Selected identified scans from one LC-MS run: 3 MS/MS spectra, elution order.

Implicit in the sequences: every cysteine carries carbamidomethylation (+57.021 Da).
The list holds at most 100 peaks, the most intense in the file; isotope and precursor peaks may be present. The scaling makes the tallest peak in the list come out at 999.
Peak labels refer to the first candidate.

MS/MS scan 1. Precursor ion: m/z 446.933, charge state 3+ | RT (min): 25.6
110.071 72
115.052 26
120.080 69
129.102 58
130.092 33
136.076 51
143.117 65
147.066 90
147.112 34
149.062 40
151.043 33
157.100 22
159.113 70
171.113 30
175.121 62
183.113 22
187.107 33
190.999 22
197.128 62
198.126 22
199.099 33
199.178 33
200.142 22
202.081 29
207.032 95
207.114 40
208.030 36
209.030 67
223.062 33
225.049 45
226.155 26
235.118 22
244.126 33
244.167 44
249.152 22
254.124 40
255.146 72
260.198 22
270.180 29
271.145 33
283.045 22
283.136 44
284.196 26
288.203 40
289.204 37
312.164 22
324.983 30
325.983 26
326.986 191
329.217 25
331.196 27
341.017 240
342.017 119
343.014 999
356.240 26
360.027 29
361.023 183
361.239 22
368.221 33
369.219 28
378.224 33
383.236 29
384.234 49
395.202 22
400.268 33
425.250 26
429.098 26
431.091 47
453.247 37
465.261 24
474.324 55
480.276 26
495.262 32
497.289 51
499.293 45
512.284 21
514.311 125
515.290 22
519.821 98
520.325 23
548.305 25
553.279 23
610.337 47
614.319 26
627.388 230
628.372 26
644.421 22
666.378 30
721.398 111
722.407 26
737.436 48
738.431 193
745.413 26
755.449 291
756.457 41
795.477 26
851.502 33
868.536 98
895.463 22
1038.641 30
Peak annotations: 755.449: y6; 627.388: y5; 738.431: y6-NH3; 514.311: y4; 868.536: y7; 519.821: y9++; 129.102: y1-H2O; 497.289: y4-NH3; 384.234: LNR internal; 244.167: y2; 283.136: b4-H2O; 756.457: y6 isotope; 453.247: b6-H2O; 147.112: y1; 400.268: y3; 244.126: GSV internal; 851.502: y7-NH3; 378.224: y6++; 1038.641: y9; 383.236: y3-NH3; 202.081: b3; 270.180: VGL internal; 284.196: GLI internal; 115.052: b2; 226.155: y2-H2O; 548.305: b11++; 520.325: y9++ isotope
Candidate peptides: {"GGSVGLIQLNRPK": "99%"}
Monoisotopic mass: 1337.7779 Da; Backbone bonds with an ion: 10 of 12; Species: Oryctolagus cuniculus

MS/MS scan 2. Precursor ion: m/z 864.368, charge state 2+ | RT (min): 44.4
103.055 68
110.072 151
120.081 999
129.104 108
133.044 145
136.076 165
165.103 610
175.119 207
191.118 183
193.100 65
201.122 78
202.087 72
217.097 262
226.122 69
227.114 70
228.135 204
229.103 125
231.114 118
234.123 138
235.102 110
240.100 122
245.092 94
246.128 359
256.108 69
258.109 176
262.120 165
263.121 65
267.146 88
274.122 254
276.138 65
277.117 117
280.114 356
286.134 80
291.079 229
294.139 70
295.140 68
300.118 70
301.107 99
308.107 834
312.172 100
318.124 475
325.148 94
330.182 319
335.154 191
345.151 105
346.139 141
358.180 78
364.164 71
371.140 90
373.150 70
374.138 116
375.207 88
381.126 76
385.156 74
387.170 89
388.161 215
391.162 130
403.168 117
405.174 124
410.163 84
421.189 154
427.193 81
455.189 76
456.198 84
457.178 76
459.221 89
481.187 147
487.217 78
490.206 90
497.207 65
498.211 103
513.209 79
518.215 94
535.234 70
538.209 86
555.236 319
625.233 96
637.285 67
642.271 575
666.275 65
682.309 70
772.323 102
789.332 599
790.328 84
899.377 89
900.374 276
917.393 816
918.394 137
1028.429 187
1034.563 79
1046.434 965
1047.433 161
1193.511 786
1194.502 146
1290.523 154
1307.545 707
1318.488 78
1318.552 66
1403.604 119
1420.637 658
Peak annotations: 120.081: immonium F; 1046.434: y8; 308.107: b2; 917.393: y7; 1193.511: y9; 1307.545: y10; 1420.637: y11; 789.332: y6; 642.271: y5; 318.124: y2-NH3; 246.128: CL-CO internal; 280.114: a2; 555.236: y4; 900.374: y7-NH3; 274.122: CL internal; 175.119: y1; 228.135: LN internal; 335.154: y2; 1028.429: y8-H2O; 258.109: EQ internal; 136.076: immonium Y; 262.120: NF internal; 1047.433: y8 isotope; 1290.523: y10-NH3; 421.189: b3; 481.187: y3-NH3; 133.044: immonium C(cam); 234.123: NF-CO internal; 918.394: y7 isotope; 391.162: NFE internal; 240.100: EQ-H2O internal; 1403.604: y11-NH3; 277.117: FE internal; 498.211: y3; 772.323: y6-NH3; 625.233: y5-NH3; 518.215: b4-NH3; 899.377: y7-H2O; 538.209: y4-NH3; 381.126: GYC internal; 455.189: FSGY internal; 535.234: b4; 682.309: b5; 373.150: NFE-H2O internal; 263.121: NF internal isotope
Candidate peptides: {"FCLNFEQFSGYCR": "99%"}
Monoisotopic mass: 1726.7232 Da; Backbone bonds with an ion: 11 of 12

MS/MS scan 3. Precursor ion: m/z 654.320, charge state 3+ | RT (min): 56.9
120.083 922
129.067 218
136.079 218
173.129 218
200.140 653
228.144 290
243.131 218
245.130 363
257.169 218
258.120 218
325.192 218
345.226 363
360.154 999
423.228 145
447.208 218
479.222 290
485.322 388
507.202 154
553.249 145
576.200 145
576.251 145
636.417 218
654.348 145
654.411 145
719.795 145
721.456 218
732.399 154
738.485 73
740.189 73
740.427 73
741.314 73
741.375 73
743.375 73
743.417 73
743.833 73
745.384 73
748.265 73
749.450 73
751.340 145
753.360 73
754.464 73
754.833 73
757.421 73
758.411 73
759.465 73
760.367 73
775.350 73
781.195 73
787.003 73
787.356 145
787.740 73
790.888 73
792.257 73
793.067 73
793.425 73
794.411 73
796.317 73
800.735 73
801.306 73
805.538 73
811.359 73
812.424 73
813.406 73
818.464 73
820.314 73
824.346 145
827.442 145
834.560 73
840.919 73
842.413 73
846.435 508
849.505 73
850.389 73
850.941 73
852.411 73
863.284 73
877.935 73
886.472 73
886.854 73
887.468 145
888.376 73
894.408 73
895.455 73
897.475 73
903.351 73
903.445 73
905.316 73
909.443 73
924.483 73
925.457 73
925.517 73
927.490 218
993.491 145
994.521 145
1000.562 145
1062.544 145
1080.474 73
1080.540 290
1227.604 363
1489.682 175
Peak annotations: 360.154: PFD internal; 120.083: immonium F; 200.140: a2; 846.435: y7; 1227.604: y10; 1080.540: y9; 325.192: b3; 1489.682: y12; 732.399: y6; 993.491: y8; 1062.544: y9-H2O
Candidate peptides: {"NIPFDFFSFNSEEIVR": "90%"}
Monoisotopic mass: 1959.9367 Da; Backbone bonds with an ion: 7 of 15; Species: Oryctolagus cuniculus

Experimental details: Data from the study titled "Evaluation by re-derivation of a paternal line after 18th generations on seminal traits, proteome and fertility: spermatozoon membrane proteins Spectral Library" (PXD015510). Derived from Oryctolagus cuniculus cuniculus. The study asks whether 18 generations of selection for daily growth in a paternal rabbit line changed seminal traits, seminal plasma and sperm proteome, and fertility, comparing two groups re-derived from vitrified embryos. This dataset is the spectral library for spermatozoon membrane proteins, built from a pool of all membrane samples. Recorded for this sample: strain: paternal line R; material: spermatozoa. Cleaved with trypsin. Acquired on TripleTOF 5600.